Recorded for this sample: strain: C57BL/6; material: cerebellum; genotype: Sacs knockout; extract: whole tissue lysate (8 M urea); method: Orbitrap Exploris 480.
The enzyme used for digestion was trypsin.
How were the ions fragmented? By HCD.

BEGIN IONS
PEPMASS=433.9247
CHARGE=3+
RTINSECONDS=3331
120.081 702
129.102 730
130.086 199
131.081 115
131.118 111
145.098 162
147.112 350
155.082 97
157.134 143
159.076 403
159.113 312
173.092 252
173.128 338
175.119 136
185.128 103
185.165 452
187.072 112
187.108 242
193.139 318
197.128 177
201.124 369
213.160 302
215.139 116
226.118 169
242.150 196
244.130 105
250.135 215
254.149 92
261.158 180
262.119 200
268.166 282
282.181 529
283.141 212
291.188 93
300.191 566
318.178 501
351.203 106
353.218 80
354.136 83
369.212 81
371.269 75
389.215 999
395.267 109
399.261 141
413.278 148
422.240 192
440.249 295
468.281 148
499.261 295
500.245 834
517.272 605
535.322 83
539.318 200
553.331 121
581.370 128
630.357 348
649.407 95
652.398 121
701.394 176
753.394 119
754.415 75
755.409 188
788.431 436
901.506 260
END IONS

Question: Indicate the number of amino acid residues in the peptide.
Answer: Residues: 13.

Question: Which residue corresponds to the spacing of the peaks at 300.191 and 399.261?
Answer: The residue mass of valine (V) is 99.068, which matches the gap of 99.070.

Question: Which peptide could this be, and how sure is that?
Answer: VSLVLSALQAGNK
Estimated confidence: 99%
Competing matches: none close

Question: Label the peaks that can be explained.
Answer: y1-H2O = 129.102; y1-NH3 = 130.086; y2++ = 131.081; y1 = 147.112; int. AL-CO = 157.134; int. SA = 159.076; a2 = 159.113; int. SL-CO = 173.128; int. AL = 185.128; int. LV-CO = 185.165; b2 = 187.108; int. SL = 201.124; int. LV = 213.160; int. LQ = 242.150; y2-NH3 = 244.130; y2 = 261.158; b3-H2O = 282.181; b3 = 300.191; y3 = 318.178; y7++ = 351.203; y4 = 389.215; b4 = 399.261; int. SLVL = 413.278; y5-NH3 = 500.245; y5 = 517.272; b6-H2O = 581.370; y6 = 630.357; b7-H2O = 652.398; y7 = 701.394; y8 = 788.431; y9 = 901.506

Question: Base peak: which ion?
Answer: The ion observed at m/z 389.215 is y4. It represents the last 4 residues (AGNK), charge 1+.

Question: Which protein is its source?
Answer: Talin-2 (TLN2, Q9Y4G6, Homo sapiens), residues 1962 to 1974; number of other genes with the same peptide: 1.

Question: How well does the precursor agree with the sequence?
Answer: m/z calculated: 433.9259. Resulting error: -2.7 ppm.

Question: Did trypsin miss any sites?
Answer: No missed cleavages.